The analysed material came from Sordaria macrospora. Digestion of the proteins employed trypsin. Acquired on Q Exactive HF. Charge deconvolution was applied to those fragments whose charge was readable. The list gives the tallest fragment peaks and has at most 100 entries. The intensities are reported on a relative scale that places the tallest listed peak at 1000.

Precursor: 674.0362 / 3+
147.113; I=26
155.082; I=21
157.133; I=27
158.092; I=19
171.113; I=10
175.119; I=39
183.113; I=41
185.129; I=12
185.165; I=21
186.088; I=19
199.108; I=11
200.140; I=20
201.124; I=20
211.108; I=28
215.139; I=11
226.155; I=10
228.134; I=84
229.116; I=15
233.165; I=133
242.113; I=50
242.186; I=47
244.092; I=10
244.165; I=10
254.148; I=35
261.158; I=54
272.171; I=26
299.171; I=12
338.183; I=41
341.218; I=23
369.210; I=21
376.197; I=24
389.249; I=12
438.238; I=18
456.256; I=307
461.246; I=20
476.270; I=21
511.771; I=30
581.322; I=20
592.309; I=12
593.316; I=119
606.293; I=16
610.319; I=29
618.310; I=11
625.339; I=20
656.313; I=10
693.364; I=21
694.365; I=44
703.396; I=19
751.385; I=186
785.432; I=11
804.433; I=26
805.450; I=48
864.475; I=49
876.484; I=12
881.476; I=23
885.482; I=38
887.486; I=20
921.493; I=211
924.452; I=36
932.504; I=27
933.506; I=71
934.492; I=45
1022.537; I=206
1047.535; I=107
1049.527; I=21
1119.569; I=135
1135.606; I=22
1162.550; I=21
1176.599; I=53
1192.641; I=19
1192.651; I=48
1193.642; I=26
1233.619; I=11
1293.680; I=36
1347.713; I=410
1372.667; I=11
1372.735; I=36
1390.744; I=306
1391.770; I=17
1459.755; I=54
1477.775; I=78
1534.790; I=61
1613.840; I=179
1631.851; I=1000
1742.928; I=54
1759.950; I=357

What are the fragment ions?
* 1631.851 = y17
* 1759.950 = y18
* 456.256 = y4
* 1390.744 = y14
* 921.493 = y9
* 1022.537 = y10
* 751.385 = y7
* 1613.840 = y17-H2O
* 233.165 = a2
* 593.316 = y5
* 228.134 = GLG internal
* 1477.775 = y15
* 1534.790 = y16
* 1459.755 = y15-H2O
* 1742.928 = y18-NH3
* 261.158 = b2
* 242.113 = PGS internal
* 864.475 = y8
* 242.186 = LK internal
* 694.365 = y6
* 175.119 = y1
* 885.482 = b9
* 1372.735 = y14-H2O
* 1293.680 = y13
* 511.771 = y10++
* 1193.642 = y12 M+1
* 272.171 = y2
* 376.197 = y7++
* 155.082 = PG internal
* 461.246 = y9++
* 158.092 = y1-NH3
* 1192.641 = y12
* 389.249 = b3
* 199.108 = PT internal
* 215.139 = LT internal
* 171.113 = GL internal
* 226.155 = KP internal

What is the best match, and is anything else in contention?
FLKPGSPTGLTGLGTHPSPR
Estimated confidence: 99%

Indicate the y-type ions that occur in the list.
y1, y2, y4, y5, y6, y7, y8, y9, y10, y12, y13, y14, y15, y16, y17 and y18.

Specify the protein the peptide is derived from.
Uncharacterized protein (SMACR_01691, A0A8S9A144), residues 21 to 40.

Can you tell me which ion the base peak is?
m/z 1631.851 corresponds to y17, i.e. the last 17 residues (PGSPTGLTGLGTHPSPR), charge 1+.

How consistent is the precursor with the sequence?
-1.7 ppm, based on a calculated m/z of 674.0373.